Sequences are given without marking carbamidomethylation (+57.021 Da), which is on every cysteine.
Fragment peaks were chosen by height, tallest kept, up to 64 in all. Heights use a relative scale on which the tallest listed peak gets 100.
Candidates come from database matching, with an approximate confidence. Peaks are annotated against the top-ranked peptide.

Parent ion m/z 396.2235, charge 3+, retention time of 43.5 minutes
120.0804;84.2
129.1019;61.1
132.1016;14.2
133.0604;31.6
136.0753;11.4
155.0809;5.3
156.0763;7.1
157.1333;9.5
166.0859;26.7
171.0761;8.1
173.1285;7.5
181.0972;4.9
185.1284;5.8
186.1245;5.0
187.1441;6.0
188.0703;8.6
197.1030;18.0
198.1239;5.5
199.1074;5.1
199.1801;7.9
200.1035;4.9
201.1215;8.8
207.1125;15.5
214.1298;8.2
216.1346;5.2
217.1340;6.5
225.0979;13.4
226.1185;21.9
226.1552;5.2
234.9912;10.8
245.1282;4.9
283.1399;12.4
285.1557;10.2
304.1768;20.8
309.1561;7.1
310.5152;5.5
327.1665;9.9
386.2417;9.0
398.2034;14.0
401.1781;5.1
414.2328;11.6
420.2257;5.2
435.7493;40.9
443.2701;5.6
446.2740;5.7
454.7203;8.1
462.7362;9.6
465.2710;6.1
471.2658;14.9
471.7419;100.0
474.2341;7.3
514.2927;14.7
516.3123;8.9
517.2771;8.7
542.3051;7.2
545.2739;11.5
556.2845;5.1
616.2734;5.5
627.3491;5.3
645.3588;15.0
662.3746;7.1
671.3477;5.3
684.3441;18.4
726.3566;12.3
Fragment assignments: y1 at 132.10 | y4 at 516.31 | y5 at 645.36 | b2 at 214.13 | b5 at 471.27 | b6 at 542.31 | b7 at 671.35 | b8++ at 414.23 | b9++ at 471.74 | y5-H2O at 627.35 | b2-NH3 at 197.10 | b7-H2O++ at 327.17 | b9-H2O++ at 462.74 | a5 at 443.27 | int. ERD at 401.18
Top hit: GRLSGAERDLL
Confidence in the match: 0.99
Modified residues: none
Formula: C49H87N17O17
Precursor mass error: +1.8 ppm
Matched intensity: 27%
Cleavages seen: 7 of 10
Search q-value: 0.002
Precursor neutral mass: 1185.649 Da
Order not fixed by the main ion series: G1-R2, L3-G5

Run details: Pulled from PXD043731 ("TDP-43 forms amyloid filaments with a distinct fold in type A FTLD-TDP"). This one is from Homo sapiens. Proteins were cut into peptides with chymotrypsin. Tandem mass spectra were obtained on Orbitrap Eclipse by means of HCD fragmentation.